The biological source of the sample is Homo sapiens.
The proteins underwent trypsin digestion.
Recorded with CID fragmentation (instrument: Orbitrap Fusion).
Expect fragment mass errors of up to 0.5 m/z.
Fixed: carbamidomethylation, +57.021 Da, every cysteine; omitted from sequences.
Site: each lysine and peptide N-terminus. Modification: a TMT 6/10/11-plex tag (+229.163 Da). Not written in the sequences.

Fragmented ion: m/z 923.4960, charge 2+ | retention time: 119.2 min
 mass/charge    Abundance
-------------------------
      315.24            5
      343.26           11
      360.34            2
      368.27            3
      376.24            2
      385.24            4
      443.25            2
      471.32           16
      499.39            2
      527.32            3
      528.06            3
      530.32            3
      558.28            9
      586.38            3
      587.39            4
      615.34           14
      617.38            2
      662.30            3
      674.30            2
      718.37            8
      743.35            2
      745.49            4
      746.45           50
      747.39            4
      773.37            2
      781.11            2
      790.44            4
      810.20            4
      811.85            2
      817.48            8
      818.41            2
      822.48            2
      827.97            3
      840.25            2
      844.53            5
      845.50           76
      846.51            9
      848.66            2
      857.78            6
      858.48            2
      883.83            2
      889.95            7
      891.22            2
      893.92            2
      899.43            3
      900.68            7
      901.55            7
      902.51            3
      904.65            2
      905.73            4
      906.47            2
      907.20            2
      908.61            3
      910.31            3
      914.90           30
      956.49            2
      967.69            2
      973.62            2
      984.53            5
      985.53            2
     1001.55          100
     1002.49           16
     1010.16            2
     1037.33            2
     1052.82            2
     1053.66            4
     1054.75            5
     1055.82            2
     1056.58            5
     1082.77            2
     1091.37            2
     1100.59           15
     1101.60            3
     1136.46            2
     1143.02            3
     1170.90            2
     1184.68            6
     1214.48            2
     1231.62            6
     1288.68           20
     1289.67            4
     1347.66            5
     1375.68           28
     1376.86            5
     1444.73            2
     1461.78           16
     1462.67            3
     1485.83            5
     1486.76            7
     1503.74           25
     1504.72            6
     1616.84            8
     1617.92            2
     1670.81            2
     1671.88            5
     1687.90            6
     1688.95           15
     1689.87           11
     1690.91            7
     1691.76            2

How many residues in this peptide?
The peptide has 14 residues.

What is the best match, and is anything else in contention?
LQSGMVPNQYNPLR (99%)

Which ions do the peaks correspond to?
385.24 -> y3, 499.39 -> y4, 662.30 -> y5, 790.44 -> y6, 1001.55 -> y8, 1100.59 -> y9, 1231.62 -> y10, 1288.68 -> y11, 1375.68 -> y12, 1503.74 -> y13, 343.26 -> b1, 471.32 -> b2, 558.28 -> b3, 615.34 -> b4, 746.45 -> b5, 845.50 -> b6, 1056.58 -> b8, 1184.68 -> b9, 1347.66 -> b10, 1461.78 -> b11, 1671.88 -> b13, 368.27 -> y3-17, 773.37 -> y6-17, 984.53 -> y8-17, 1485.83 -> y13-18, 1486.76 -> y13-17, 1444.73 -> b11-17, 315.24 -> a1, 530.32 -> a3, 587.39 -> a4, 718.37 -> a5, 817.48 -> a6, 914.90 -> p-18^2, 747.39 -> b5+i, 846.51 -> b6+i, 985.53 -> y8-17+i, 1002.49 -> y8+i, 1101.60 -> y9+i, 1289.67 -> y11+i, 1376.86 -> y12+i, 1462.67 -> b11+i, 1504.72 -> y13+i

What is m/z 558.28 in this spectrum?
m/z 558.28, ion b3, the first 3 residues (LQS), charge 1+.